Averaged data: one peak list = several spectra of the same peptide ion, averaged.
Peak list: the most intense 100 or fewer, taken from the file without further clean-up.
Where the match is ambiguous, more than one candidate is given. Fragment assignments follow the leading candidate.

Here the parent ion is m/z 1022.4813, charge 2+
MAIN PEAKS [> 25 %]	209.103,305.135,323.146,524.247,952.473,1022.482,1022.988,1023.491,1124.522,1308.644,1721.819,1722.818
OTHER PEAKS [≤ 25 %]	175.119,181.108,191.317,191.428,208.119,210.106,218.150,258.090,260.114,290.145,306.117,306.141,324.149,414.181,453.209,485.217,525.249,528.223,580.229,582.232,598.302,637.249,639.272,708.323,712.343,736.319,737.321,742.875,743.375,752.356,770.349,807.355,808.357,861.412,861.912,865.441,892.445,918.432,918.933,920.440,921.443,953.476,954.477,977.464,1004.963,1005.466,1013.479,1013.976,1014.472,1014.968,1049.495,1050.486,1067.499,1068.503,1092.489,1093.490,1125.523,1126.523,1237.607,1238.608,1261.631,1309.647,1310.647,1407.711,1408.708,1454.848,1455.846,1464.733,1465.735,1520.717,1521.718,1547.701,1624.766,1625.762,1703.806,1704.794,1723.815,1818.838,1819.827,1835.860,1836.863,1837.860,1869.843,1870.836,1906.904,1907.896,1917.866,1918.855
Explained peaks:
mz,ion
1022.482,p++
1022.988,p++ iso1
305.135,b3-H2O
1721.819,y16
952.473,y8
1023.491,p++ iso2
209.103,b2
1722.818,y16 iso1
323.146,b3
1124.522,y10
524.247,y4
1308.644,y12
175.119,y1
953.476,y8 iso1
1835.860,y17
736.319,b7
1125.523,y10 iso1
1309.647,y12 iso1
1723.815,y16 iso2
1237.607,y11
1836.863,y17 iso1
920.440,b9
1013.976,p-NH3++
181.108,a2
807.355,b8
1092.489,b11
1464.733,y14
1067.499,y9
861.412,y16++
1013.479,p-H2O++
1014.472,p-NH3++ iso1
306.117,b3-NH3
1238.608,y11 iso1
861.912,y16++ iso1
1465.735,y14 iso1
525.249,y4 iso1
1837.860,y17 iso2
639.272,y5
1520.717,b15
708.323,a7
921.443,b9 iso1
1093.490,b11 iso1
1624.766,y15
1407.711,y13
580.229,b5
1906.904,y18
737.321,b7 iso1
324.149,b3 iso1
977.464,b10
414.181,int(PC(+57.02)GV)
752.356,y6
1068.503,y9 iso1
485.217,int(PC(+57.02)GVA)
1907.896,y18 iso1
1310.647,y12 iso2
637.249,b6
954.477,y8 iso2
808.357,b8 iso1
918.432,y17++
1521.718,b15 iso1
1818.838,y17-NH3
1126.523,y10 iso2
598.302,int(PC(+57.02)GVAI)
306.141,b3-H2O iso1
1625.762,y15 iso1
1049.495,y9-H2O
210.106,b2 iso1
918.933,y17++ iso1
865.441,y7
1819.827,y17-NH3 iso1
1014.968,p-NH3++ iso2
453.209,y3
892.445,a9
1408.708,y13 iso1
1869.843,b18
1704.794,y16-H2O iso1
1870.836,b18 iso1
1703.806,y16-H2O
258.090,int(PC(+57.02))
290.145,y2
1050.486,y9-H2O iso1
Candidate: HANPC(+57.02)GVAIGN(+0.98)SILDAYDR (0.99)
Mods: carbamidomethylation on C5 and deamidation on N11 | Formula: C86H134N26O30S | Monoisotopic mass: 2042.9480 Da | Protein: Bifunctional purine biosynthesis protein PurH (purH, P15639) | Order not shown by the fragments: none

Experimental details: The sample was taken from Escherichia coli. Peptides were fragmented with HCD.